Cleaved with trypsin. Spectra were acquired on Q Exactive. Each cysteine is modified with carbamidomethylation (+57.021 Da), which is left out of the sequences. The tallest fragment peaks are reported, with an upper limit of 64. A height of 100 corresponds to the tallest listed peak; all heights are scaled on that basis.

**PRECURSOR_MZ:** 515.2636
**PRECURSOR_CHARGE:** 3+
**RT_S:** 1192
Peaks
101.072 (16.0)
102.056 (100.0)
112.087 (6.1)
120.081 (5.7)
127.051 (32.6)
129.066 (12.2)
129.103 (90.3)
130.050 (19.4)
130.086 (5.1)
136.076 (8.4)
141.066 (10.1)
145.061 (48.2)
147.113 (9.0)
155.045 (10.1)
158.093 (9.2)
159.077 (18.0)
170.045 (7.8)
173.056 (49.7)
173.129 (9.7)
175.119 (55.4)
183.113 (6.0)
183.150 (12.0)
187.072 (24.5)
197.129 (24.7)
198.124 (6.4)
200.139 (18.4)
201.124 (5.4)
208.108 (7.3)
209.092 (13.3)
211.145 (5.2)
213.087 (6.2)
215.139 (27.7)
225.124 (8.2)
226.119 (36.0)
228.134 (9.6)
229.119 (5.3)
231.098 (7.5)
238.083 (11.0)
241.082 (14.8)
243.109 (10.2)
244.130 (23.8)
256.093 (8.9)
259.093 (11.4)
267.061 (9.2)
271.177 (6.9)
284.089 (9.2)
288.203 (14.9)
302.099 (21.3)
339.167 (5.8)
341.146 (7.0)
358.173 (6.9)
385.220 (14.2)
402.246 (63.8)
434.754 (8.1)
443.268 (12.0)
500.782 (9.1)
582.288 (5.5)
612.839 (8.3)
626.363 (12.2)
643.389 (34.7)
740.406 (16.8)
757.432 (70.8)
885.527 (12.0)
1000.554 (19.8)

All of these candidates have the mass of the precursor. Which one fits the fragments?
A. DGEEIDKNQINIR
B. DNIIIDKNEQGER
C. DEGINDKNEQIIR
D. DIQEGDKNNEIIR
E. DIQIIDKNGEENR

Option A.

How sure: high
Annotated peaks:
- imm E, 102.056
- y6, 757.432
- y3, 402.246
- y1, 175.119
- b2, 173.056
- a2, 145.061
- y5, 643.389
- internal-GE, 187.072
- internal-DK, 244.130
- b3, 302.099
- y8, 1000.554
- internal-IN-CO, 200.139
- internal-GE-CO, 159.077
- y6-NH3, 740.406
- imm Q, 101.072
- y2, 288.203
- internal-EE-H2O, 241.082
- y3-NH3, 385.220
- y5-NH3, 626.363
- y7(2+), 443.268
- y7, 885.527
- internal-EE, 259.093
- internal-NQ, 243.109
- b2-H2O, 155.045
- internal-IN, 228.134
- y1-NH3, 158.093
- b3-H2O, 284.089
- y8(2+), 500.782
- y10-H2O(2+), 612.839
- y7-NH3(2+), 434.754
- internal-EE-CO, 231.098
- internal-DKN, 358.173
- y2-NH3, 271.177
- imm R-NH3, 112.087
- internal-ID-CO, 201.124
- internal-ID, 229.119